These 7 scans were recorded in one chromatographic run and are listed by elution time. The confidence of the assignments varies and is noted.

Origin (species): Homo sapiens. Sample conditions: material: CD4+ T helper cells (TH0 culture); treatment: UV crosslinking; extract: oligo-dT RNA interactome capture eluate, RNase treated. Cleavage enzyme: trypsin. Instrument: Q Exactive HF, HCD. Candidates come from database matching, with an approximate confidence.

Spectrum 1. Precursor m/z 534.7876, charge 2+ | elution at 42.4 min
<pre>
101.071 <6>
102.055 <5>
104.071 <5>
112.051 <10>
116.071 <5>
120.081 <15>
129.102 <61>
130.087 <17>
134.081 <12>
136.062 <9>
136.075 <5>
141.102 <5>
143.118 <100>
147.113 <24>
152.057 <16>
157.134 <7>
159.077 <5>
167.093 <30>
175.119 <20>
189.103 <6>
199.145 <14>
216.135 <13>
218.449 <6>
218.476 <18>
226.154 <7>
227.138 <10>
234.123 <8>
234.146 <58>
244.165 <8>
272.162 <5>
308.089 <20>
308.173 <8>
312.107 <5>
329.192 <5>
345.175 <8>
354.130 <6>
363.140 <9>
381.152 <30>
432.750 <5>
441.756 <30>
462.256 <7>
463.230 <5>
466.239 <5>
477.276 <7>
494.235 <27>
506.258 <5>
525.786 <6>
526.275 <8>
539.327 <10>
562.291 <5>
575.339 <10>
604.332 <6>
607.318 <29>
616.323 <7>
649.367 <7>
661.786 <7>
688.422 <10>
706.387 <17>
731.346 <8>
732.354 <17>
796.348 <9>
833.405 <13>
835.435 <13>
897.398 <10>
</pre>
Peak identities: no ion series assigned
Matches: not identified
Observed mass: 1067.561 Da

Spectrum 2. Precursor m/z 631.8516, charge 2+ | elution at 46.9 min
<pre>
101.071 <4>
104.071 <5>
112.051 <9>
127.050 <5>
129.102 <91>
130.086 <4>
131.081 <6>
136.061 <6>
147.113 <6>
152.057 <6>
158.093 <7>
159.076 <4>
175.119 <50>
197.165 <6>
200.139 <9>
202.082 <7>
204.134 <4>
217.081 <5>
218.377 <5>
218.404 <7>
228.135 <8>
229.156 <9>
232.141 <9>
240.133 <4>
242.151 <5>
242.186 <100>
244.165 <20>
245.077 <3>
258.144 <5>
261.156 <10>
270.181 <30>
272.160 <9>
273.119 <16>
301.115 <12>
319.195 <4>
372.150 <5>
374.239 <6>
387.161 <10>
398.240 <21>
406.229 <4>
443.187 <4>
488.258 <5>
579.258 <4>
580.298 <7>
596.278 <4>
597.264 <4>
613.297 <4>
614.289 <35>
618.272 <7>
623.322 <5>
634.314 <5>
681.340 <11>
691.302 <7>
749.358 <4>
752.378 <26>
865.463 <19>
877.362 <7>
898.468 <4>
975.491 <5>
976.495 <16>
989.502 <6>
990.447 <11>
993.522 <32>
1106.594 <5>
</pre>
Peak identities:
- y1 +K, 147.11
- y3 +TA, 319.20
- y4 +S, 406.23
- y6 +SS, 580.30
- y7 +T, 681.34
- y8 +A, 752.38
- y9 +I, 865.46
- y10 +Q, 993.52
- b2 +(cam)-VI, 270.18
- b3 +Q, 398.24
- y1-NH3, 130.09
- y2-H2O, 200.14
- y10-NH3, 976.50
- y10-H2O++, 488.26
- a1, 129.10
- a2, 242.19
- int IQ, 242.15
- immonium Q, 101.07
Matches:
  (cam)-VIQIATSSSTAK, likely
Observed mass: 1261.689 Da

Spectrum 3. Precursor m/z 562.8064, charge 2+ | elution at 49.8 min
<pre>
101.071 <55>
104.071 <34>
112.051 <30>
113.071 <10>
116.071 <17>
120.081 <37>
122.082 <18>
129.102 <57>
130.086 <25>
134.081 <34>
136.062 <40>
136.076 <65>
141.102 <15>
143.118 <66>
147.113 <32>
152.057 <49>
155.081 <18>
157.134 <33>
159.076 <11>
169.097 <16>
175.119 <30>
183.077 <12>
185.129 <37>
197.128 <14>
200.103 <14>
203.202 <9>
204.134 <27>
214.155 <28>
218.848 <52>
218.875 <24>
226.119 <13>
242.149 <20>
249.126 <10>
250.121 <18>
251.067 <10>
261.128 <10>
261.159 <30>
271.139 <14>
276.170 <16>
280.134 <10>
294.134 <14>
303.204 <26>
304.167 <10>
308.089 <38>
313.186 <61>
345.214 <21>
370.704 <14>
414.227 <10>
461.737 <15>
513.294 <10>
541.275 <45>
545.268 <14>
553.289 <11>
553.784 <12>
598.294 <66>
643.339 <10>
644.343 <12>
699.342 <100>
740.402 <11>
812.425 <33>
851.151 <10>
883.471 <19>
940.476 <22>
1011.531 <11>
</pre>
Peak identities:
- y1 +R, 175.12
- y4 +PPD(cam), 541.28
- y5 +G, 598.29
- y6 +T, 699.34
- y7 +I, 812.43
- y8 +Q, 940.48
- y9 +A, 1011.53
- b2 +IA, 185.13
- b3 +Q, 313.19
- y8-H2O++, 461.74
- a2, 157.13
- immonium Q, 101.07
Matches:
  IAQITGPPD(cam)R, likely
Observed mass: 1123.598 Da

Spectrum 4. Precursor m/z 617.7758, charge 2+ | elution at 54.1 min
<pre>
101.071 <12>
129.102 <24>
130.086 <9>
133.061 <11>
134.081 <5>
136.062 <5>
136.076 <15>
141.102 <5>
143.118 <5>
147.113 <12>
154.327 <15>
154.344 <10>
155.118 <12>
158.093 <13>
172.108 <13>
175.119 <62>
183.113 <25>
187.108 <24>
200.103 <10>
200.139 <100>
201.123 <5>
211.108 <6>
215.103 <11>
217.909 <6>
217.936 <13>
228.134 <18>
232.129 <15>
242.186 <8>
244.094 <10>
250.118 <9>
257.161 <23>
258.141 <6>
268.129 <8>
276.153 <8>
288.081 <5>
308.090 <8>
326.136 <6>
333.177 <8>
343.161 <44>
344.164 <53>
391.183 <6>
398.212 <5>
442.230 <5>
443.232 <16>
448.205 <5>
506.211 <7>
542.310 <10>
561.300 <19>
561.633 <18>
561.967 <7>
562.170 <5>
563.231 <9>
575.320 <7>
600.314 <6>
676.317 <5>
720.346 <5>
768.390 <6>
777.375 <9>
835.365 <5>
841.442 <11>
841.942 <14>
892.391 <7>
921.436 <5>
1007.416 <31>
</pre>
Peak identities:
- y1 +K, 147.11
- y2 +E, 276.15
- y3 +D(cam), 448.21
- y4 +D, 563.23
- y5 +I, 676.32
- y7 +DT, 892.39
- y8 +D, 1007.42
- b2 +NL, 228.13
- b3 +D, 343.16
- y1-H2O, 129.10
- y1-NH3, 130.09
- b2-NH3, 211.11
- b3-NH3, 326.14
- a2, 200.14
Matches:
  NLDDTIDD(cam)EK, unlikely
  NLDDTID(cam)DEK, unlikely
  NLDDTIDDE(cam)K, unlikely
Same sequence; the site is what is uncertain.
Observed mass: 1233.537 Da

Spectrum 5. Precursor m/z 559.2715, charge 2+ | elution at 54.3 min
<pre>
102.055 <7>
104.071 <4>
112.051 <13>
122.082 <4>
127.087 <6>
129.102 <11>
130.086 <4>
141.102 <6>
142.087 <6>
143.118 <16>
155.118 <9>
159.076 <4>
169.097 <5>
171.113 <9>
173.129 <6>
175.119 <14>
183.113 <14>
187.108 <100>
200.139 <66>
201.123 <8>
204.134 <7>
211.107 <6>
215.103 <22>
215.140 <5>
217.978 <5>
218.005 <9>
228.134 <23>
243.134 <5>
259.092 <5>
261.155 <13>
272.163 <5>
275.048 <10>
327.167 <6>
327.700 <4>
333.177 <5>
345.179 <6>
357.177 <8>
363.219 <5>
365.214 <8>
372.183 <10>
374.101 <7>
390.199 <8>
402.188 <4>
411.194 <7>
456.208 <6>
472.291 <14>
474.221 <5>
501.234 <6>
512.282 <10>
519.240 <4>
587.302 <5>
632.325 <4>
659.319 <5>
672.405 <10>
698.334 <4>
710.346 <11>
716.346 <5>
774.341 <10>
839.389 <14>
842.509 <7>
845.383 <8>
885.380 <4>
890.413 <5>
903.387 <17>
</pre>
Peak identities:
- y2 +GK, 204.13
- y3 +E(cam), 390.20
- y4 +E, 519.24
- y5 +I, 632.33
- y7 +EE, 890.41
- b2 +VQ, 228.13
- b3 +E, 357.18
- y1-H2O, 129.10
- y1-NH3, 130.09
- y2-NH3, 187.11
- y4-H2O, 501.23
- b2-NH3, 211.11
- a2, 200.14
- immonium E, 102.06
Matches:
  VQEEIEE(cam)GK, possible
  VQEEIE(cam)EGK, unlikely
  VQEEIEEGK(cam), unlikely
Same sequence; the site is what is uncertain.
Observed mass: 1116.528 Da

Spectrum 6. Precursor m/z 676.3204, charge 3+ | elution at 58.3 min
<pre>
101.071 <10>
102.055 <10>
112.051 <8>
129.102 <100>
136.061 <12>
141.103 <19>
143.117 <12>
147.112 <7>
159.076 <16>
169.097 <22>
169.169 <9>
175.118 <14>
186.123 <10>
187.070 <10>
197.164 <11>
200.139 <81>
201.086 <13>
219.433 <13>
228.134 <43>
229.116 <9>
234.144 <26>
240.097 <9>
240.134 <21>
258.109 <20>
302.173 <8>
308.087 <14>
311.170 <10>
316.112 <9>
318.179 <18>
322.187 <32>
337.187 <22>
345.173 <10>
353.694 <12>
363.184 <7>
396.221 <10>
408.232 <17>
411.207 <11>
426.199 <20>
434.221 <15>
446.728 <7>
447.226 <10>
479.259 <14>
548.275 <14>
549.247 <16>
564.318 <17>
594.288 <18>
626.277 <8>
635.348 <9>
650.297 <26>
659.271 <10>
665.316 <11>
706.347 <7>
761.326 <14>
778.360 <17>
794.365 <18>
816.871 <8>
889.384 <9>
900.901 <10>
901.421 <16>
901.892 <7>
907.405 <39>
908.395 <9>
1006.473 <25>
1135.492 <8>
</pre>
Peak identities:
- y1 +K, 147.11
- y2 +S, 234.14
- y3 +E, 363.18
- y4 +A, 434.22
- y5 +D, 549.25
- y6 +T, 650.30
- y7 +Q, 778.36
- y8 +E, 907.41
- y9 +V, 1006.47
- y10 +E, 1135.49
- b2 +(cam)-VA, 228.13
- b4 +PA, 396.22
- b6 +PA, 564.32
- b7 +A, 635.35
- y3-H2O, 345.17
- y7-NH3, 761.33
- y8-H2O, 889.38
- a1, 129.10
- a2, 200.14
- int AP-CO, 141.10
- int AD-CO, 159.08
- int AP, 169.10
- int AD, 187.07
- int AE, 201.09
- int EV, 229.12
- int EQ-H2O, 240.10
- int APA, 240.13
- int EQ, 258.11
- int APAA, 311.17
- int DAE, 316.11
- int APAP, 337.19
- int PAAAD, 426.20
- int PAPAAA, 479.26
- immonium Q, 101.07
- immonium E, 102.06
Matches:
  (cam)-VAPAPAAADAEVEQTDAESK, likely
Observed mass: 2025.939 Da

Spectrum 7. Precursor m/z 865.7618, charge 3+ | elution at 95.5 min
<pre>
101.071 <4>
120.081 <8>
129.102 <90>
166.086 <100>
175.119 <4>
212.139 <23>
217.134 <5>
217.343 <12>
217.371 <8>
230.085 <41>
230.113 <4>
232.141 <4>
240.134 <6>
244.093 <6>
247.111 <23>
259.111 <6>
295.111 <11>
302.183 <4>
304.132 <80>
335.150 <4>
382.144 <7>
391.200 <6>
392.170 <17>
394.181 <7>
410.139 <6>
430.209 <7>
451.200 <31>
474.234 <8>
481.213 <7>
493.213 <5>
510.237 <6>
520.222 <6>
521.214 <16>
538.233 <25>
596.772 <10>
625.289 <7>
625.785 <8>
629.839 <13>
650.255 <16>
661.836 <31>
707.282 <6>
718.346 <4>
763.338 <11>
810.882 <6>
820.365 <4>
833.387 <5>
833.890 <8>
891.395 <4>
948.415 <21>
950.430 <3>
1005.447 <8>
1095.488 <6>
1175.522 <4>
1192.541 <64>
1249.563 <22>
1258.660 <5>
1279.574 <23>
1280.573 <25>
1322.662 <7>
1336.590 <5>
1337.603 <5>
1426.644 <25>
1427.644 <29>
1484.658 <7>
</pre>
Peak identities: no ion series assigned
Matches: unidentified
Observed mass: 2594.264 Da